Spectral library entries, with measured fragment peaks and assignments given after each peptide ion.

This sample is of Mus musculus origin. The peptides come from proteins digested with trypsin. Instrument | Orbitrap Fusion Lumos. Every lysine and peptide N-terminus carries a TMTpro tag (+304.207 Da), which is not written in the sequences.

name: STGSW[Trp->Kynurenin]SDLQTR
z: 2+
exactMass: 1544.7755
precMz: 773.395
mz: [112.087,158.092,174.055,175.119,191.081,216.097,230.170,240.134,242.150,259.140,276.166,278.113,305.214,364.251,369.187,387.198,392.246,404.225,451.318,465.300,493.294,500.282,517.308,527.293,548.372,550.315,586.365,615.310,632.335,637.346,654.372,701.394,719.367,755.424,827.420,892.413,895.516,909.439,914.450,931.482,996.472,1002.519,1011.465,1029.478,1053.494,1073.555,1142.561,1154.538,1223.561,1241.572,1270.619,1313.610,1316.617,1341.620,1349.618,1353.633,1366.633,1367.627,1384.644,1385.644,1412.636,1481.860,1501.762,1527.770]
relInt: [23,78,35,257,24,24,101,22,56,88,67,38,90,34,33,54,149,55,36,21,47,34,999,23,25,69,78,36,51,72,125,29,50,166,60,229,23,35,34,59,45,73,63,294,85,75,48,100,24,75,38,41,95,48,23,21,28,119,319,768,23,35,26,52]
ann: ["immonium R-NH3","y1-NH3",null,"y1",null,null,null,null,"int LQ","y2-NH3","y2","int SW[Trp->Kynurenin]","whole tag","a1",null,"y3-NH3","b1","y3",null,"a2","b2","y4-NH3","y4",null,null,"b3",null,"y5-NH3","y5","b4",null,null,"y6",null,"b5","y7-NH3",null,"y7","b6",null,"y8",null,"b7-H2O","b7","y9",null,"b8","y10",null,null,"b9",null,null,null,null,null,null,null,null,null,null,null,null,null]
Match probability: 90%

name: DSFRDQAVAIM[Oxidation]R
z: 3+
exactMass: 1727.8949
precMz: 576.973
mz: [110.071,120.081,136.076,158.092,175.119,201.098,216.122,230.170,233.180,241.129,258.156,305.127,305.214,323.225,388.289,404.283,420.242,442.277,451.321,506.277,507.274,541.346,548.374,612.383,654.343,676.381,733.388,740.442,752.389,793.417,828.455,855.469,908.445,925.471,994.546,1088.635,1107.538,1124.568,1195.641,1219.622,1223.637,1245.671,1266.678,1294.672,1379.763,1407.758,1419.859,1445.825,1467.761,1475.791,1486.749,1504.771,1505.928,1532.769,1551.805,1568.803,1568.965,1608.844,1626.902,1631.916,1646.891,1664.906,1666.054,1713.879]
relInt: [25,25,21,34,142,18,15,61,35,42,32,18,48,37,19,17,96,61,34,15,44,37,16,61,37,21,17,83,119,21,24,61,24,52,17,47,25,46,79,19,100,286,32,190,122,83,17,18,15,16,40,339,26,25,33,46,33,25,23,38,20,999,41,22]
ann: [null,"immonium F",null,"y1-NH3","y1",null,null,null,null,null,"y2-CH4SO","y2-NH3","whole tag",null,null,null,"b1","y4-CH4SO",null,"y4","b2","y5-CH4SO",null,"y6-CH4SO","b3","y6",null,"y7-CH4SO",null,"b4-NH3",null,"y8-CH4SO","b5-NH3","b5",null,null,"b7-NH3","b7","a8",null,"b8","y11-CH4SO","a9","b9","a10","b10",null,null,null,null,null,null,null,null,null,null,null,null,null,null,null,null,null,null]
Match probability: 99%

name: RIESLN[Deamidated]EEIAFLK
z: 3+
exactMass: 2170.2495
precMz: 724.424
mz: [117.879,120.081,138.992,147.003,155.491,157.562,162.856,197.860,225.519,230.169,297.201,305.214,321.208,395.740,451.319,452.284,461.288,519.321,564.403,624.838,678.315,711.471,782.508,790.936,804.934,948.751,978.647,1001.101,1018.584,1024.635,1031.508,1147.626,1153.676,1276.668,1361.761,1389.750,1432.778,1460.790,2011.119,2015.131]
relInt: [31,83,35,32,33,34,34,43,51,84,67,73,94,44,573,87,133,49,431,84,60,227,272,59,108,53,68,56,999,65,62,145,180,600,87,188,53,485,177,206]
ann: [null,"immonium F",null,null,null,null,null,null,null,null,null,"whole tag",null,"b4++","y1","b5++",null,null,"y2",null,null,"y3","y4",null,null,null,null,null,"b6","y6",null,"b7","y7","b8","a9","b9",null,"b10",null,null]
Match probability: 99%